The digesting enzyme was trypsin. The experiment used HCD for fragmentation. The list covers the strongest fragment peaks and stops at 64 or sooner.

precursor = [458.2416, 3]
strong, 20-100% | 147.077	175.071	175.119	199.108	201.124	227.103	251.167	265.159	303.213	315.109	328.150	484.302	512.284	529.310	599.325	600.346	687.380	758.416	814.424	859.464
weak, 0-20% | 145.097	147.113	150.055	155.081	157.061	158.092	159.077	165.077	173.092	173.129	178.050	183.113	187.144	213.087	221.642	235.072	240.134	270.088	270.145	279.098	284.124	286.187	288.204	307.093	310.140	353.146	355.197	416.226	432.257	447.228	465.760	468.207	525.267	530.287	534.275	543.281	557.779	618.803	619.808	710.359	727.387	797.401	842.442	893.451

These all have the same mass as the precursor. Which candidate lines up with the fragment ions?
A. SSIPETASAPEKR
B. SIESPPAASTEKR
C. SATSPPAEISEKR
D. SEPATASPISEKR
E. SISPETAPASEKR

Candidate A. Tally of matched b and y ions: 11 for A, 5 for B, 4 for C, 4 for D and 8 for E.

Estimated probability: 99%
Ions assigned: internal-TA-CO (145.097) | a2 (147.077) | internal-TA-H2O (155.081) | b2-H2O (157.061) | y1-NH3 (158.092) | internal-AS (159.077) | internal-TA (173.092) | internal-SI-CO (173.129) | b2 (175.071) | y1 (175.119) | internal-SI-H2O (183.113) | internal-PE-CO (199.108) | internal-SI (201.124) | internal-PE (227.103) | y4++ (265.159) | b3-H2O (270.145) | y2-NH3 (286.187) | y2 (303.213) | internal-PET-H2O (310.140) | internal-PET (328.150) | internal-PEK (355.197) | y3 (432.257) | y4-NH3 (512.284) | y4 (529.310) | y10-H2O++ (534.275) | y10++ (543.281) | y5 (600.346) | y6 (687.380) | y7 (758.416) | y8-NH3 (842.442) | y8 (859.464)